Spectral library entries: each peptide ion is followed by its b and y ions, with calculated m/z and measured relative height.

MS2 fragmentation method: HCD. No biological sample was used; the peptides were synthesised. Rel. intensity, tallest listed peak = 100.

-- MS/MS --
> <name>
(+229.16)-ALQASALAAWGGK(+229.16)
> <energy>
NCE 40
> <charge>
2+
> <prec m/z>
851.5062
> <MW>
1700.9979
No.|m/z|intensity|label
1|301.207|100|b1
2|376.276|20|y1
3|414.291|62|b2
4|433.297|26|y2
5|490.319|56|y3
6|542.350|76|b3
7|613.387|38|b4
8|676.398|41|y4
9|700.419|52|b5
10|747.435|27|y5
11|771.456|52|b6
12|818.472|22|y6
13|884.540|36|b7
14|931.556|10|y7
15|955.577|27|b8
16|1002.593|6|y8
17|1026.615|13|b9
18|1089.625|7|y9
19|1160.662|5|y10
20|1269.715|1|b11
21|1288.721|2|y11
22|1401.805|1|y12

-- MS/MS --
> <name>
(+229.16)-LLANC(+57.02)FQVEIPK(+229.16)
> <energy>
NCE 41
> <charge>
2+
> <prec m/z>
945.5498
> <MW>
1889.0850
No.|m/z|intensity|label
1|343.254|53|b1
2|376.276|19|y1
3|456.338|39|b2
4|473.328|100|y2
5|527.375|23|b3
6|586.413|8|y3
7|641.418|21|b4
8|715.455|5|y4
9|801.449|21|b5
10|814.524|3|y5
11|948.517|12|b6
12|1076.576|22|b7
13|1175.644|9|b8
14|1304.687|10|b9
15|1417.771|1|b10

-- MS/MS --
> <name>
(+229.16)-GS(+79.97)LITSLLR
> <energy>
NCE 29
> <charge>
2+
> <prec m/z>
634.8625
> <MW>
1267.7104
No.|m/z|intensity|label
1|175.119|91|y1
2|287.192|17|b1
3|288.203|19|y2
4|401.287|11|y3
5|454.190|56|b2
6|488.319|34|y4
7|567.274|10|b3
8|589.367|78|y5
9|680.358|52|b4
10|702.451|27|y6
11|815.535|100|y7
12|981.522|13|b7
13|1094.606|39|b8

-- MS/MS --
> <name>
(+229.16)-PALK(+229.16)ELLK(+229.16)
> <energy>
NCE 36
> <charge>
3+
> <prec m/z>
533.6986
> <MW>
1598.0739
No.|m/z|intensity|label
1|376.276|100|y1
2|398.260|43|b2
3|434.805|41|b4++
4|489.360|82|y2
5|499.326|84|b5++
6|511.344|31|b3
7|544.876|42|y5++
8|555.868|86|b6++
9|601.418|80|y6++
10|602.444|64|y3
11|612.410|83|b7++
12|636.936|43|y7++
13|731.486|67|y4
14|997.645|10|b5
15|1088.744|13|y5
16|1110.729|12|b6

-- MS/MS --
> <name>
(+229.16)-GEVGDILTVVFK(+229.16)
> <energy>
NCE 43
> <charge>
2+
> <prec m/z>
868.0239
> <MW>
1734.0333
No.|m/z|intensity|label
1|287.192|12|b1
2|376.276|28|y1
3|416.234|46|b2
4|515.303|12|b3
5|523.344|29|y2
6|572.324|7|b4
7|622.413|18|y3
8|687.351|100|b5
9|721.481|6|y4
10|800.435|25|b6
11|822.529|6|y5
12|913.519|16|b7
13|935.613|3|y6
14|1014.567|11|b8
15|1048.697|3|y7
16|1113.635|4|b9
17|1212.704|3|b10
18|1220.745|1|y9

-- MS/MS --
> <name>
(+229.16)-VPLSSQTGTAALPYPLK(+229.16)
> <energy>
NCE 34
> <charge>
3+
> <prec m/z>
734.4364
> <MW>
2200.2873
No.|m/z|intensity|label
1|293.710|21|y3++
2|329.239|25|b1
3|375.242|4|y4++
4|376.276|38|y1
5|423.768|4|y5++
6|489.360|8|y2
7|539.375|12|b3
8|586.413|85|y3
9|626.407|14|b4
10|713.440|9|b5
11|749.476|10|y4
12|841.498|21|b6
13|846.529|100|y5
14|942.546|6|b7
15|959.613|7|y6
16|999.567|4|b8
17|1171.652|7|b10
18|1242.689|14|b11
19|1355.773|6|b12

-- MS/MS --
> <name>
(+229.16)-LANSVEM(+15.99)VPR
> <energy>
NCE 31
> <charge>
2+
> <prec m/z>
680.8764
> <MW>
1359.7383
No.|m/z|intensity|label
1|175.119|33|y1
2|272.172|67|y2
3|343.254|100|b1
4|414.291|67|b2
5|528.334|33|b3
6|615.366|33|b4
7|714.435|33|b5
8|843.477|67|b6